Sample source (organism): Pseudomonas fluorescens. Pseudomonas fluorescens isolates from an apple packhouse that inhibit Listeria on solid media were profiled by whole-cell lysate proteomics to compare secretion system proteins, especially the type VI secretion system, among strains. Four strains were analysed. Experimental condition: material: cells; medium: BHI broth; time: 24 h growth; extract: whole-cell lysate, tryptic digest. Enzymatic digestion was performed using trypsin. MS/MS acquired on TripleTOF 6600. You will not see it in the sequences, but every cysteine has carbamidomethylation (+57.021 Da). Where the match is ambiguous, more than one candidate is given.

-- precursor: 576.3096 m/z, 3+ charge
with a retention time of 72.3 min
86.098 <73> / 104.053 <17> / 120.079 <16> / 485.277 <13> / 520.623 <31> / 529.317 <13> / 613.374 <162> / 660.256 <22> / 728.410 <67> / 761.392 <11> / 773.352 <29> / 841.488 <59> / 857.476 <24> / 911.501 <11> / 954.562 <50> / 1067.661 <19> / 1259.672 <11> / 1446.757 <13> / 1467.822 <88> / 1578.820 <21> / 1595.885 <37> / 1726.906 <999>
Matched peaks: imm(L/I) = 86.098 | imm(M) = 104.053 | y5+ = 613.374 | b6+ = 660.256 | y6+ = 728.410 | b7+ = 773.352 | y7+ = 841.488 | y8+ = 954.562 | y9+ = 1067.661 | y13+ = 1467.822 | y14-NH3+ = 1578.820 | y14+ = 1595.885
Peptide: MQDDAVIILDPVNRK
Reliability: secure
Other contenders: n/a
Modifications: none; Elemental formula: C74H127N21O24S; Calculated mass: 1725.9084 Da; Matched intensity: 36%; Backbone bonds with an ion: 7 of 14; Protein match: Aspartate-semialdehyde dehydrogenase (asd, A0A5E6MKE8); Protein's organism: Pseudomonas fluorescens; Observed mass: 1725.907 Da